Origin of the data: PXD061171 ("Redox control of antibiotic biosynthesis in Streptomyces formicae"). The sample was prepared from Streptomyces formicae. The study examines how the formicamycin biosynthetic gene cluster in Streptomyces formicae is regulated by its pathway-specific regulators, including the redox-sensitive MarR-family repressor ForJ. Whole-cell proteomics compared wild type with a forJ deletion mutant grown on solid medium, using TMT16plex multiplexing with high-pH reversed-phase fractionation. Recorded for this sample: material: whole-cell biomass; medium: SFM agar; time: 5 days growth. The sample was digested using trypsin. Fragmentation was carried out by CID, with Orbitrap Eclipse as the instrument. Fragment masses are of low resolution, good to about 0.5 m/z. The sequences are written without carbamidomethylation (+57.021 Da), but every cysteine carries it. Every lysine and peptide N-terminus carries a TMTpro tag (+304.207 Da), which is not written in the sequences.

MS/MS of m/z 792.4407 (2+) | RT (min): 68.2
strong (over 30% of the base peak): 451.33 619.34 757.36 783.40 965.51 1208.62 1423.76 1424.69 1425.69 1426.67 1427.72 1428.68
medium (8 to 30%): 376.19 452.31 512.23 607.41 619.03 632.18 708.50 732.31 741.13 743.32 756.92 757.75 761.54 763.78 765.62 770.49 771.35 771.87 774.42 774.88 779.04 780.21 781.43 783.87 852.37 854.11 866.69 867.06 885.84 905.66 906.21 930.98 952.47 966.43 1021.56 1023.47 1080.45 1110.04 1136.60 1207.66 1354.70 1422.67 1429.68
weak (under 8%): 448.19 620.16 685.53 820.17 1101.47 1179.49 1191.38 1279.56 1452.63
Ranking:
1. AQDIGYALATTR	0.99
Modified residues: only the fixed ones | Calculated mass: 1582.8640 Da | Precursor mass error: +1.8 ppm | Share of listed intensity explained: 32% | Bond coverage: 8 of 11 | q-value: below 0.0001 | Taxon: Streptomyces formicae | Neutral mass: 1582.867 Da
Ion assignments: 965.51 y9 | 619.34 b3 | 783.40 precursor-H2O(2+) | 1208.62 y11 | 1023.47 b7 | 852.37 y8 | 771.35 b5-H2O | 952.47 b6 | 732.31 b4 | 1080.45 y10 | 1136.60 b8 | 966.43 y9 M+1 | 1207.66 b9 | 376.19 b1 | 1179.49 a9 | 620.16 b3 M+1 | 448.19 y4